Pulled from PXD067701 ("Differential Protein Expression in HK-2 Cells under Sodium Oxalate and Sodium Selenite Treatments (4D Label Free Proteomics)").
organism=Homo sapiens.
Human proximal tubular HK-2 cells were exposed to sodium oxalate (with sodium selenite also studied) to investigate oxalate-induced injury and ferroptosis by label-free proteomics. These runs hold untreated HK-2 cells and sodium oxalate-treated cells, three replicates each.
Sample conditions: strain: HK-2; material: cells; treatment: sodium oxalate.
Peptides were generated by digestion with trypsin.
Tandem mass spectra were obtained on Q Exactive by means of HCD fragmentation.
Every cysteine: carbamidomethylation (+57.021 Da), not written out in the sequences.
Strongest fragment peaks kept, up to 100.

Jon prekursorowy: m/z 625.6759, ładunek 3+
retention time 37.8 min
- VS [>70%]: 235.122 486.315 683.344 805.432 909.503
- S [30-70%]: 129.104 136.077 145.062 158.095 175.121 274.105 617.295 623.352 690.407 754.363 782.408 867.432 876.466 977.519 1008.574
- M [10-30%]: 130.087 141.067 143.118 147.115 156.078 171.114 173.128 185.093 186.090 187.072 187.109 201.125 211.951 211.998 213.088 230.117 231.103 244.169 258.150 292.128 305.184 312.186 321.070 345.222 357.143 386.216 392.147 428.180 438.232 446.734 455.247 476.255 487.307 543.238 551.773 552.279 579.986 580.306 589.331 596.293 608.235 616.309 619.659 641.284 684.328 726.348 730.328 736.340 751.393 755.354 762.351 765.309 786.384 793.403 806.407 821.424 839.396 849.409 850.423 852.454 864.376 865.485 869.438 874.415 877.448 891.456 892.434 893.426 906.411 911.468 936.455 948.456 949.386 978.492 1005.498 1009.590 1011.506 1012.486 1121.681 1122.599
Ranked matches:
- HPSGDFILVGTQHPTLR (75%)
- other (25%)
Labelled peaks: y8 at 909.50, b2 at 235.12, y4 at 486.32, y9 at 1008.57, y1 at 175.12, b7 at 754.36, y5 at 623.35, b8 at 867.43, y1-NH3 at 158.10, PSGDFI internal at 617.30, b6 at 641.28, b7-H2O at 736.34, prec-H2O^3 at 619.66, PSGD internal at 357.14, y7 at 852.45, y8^2 at 455.25, b8-H2O at 849.41, b10-H2O at 1005.50, y8-NH3^2 at 446.73, y5^2 at 312.19, y16^3 at 579.99